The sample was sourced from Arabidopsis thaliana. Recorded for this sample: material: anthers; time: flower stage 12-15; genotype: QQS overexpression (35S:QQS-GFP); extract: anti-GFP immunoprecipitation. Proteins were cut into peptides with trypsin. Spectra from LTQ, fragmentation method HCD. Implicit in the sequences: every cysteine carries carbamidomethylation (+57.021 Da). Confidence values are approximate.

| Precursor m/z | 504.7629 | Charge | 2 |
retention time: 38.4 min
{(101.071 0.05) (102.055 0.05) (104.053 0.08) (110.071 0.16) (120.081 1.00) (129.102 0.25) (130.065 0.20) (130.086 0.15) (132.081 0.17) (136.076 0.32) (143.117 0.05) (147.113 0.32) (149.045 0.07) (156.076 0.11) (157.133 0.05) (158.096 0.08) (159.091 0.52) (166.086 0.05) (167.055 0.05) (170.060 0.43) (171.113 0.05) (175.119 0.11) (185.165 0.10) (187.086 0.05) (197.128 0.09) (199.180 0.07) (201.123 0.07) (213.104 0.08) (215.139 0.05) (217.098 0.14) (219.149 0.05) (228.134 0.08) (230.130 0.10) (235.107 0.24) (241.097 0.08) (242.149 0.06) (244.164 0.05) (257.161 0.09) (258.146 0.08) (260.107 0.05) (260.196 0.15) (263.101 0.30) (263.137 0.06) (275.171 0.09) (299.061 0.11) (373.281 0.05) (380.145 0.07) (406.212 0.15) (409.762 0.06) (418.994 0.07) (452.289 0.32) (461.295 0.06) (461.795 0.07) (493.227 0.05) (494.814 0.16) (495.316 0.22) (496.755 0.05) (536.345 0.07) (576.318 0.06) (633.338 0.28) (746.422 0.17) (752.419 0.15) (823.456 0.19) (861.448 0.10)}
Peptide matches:
1) FDLGAVMQK: 99%
Calculated mass: 1007.5110 Da; Matched intensity: 40%; Backbone bonds with an ion: 7 of 8; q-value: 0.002; Observed mass: 1007.511 Da; Order not shown by the fragments: A5-V6
Annotation:
{(101.071 0.05)[imm. Q] (102.055 0.05)[none] (104.053 0.08)[imm. M] (110.071 0.16)[none] (120.081 1.00)[imm. F] (129.102 0.25)[y1-H2O] (130.065 0.20)[none] (130.086 0.15)[y1-NH3] (132.081 0.17)[none] (136.076 0.32)[none] (143.117 0.05)[none] (147.113 0.32)[y1] (149.045 0.07)[none] (156.076 0.11)[none] (157.133 0.05)[none] (158.096 0.08)[none] (159.091 0.52)[none] (166.086 0.05)[none] (167.055 0.05)[none] (170.060 0.43)[none] (171.113 0.05)[none] (175.119 0.11)[none] (185.165 0.10)[none] (187.086 0.05)[none] (197.128 0.09)[none] (199.180 0.07)[none] (201.123 0.07)[none] (213.104 0.08)[none] (215.139 0.05)[none] (217.098 0.14)[none] (219.149 0.05)[none] (228.134 0.08)[internal GAV] (230.130 0.10)[none] (235.107 0.24)[a2] (241.097 0.08)[none] (242.149 0.06)[internal LGA] (244.164 0.05)[none] (257.161 0.09)[y2-H2O] (258.146 0.08)[y2-NH3] (260.107 0.05)[none] (260.196 0.15)[none] (263.101 0.30)[b2] (263.137 0.06)[none] (275.171 0.09)[y2] (299.061 0.11)[none] (373.281 0.05)[none] (380.145 0.07)[none] (406.212 0.15)[y3] (409.762 0.06)[none] (418.994 0.07)[none] (452.289 0.32)[none] (461.295 0.06)[none] (461.795 0.07)[none] (493.227 0.05)[none] (494.814 0.16)[none] (495.316 0.22)[none] (496.755 0.05)[none] (536.345 0.07)[none] (576.318 0.06)[y5] (633.338 0.28)[y6] (746.422 0.17)[y7] (752.419 0.15)[none] (823.456 0.19)[none] (861.448 0.10)[y8]}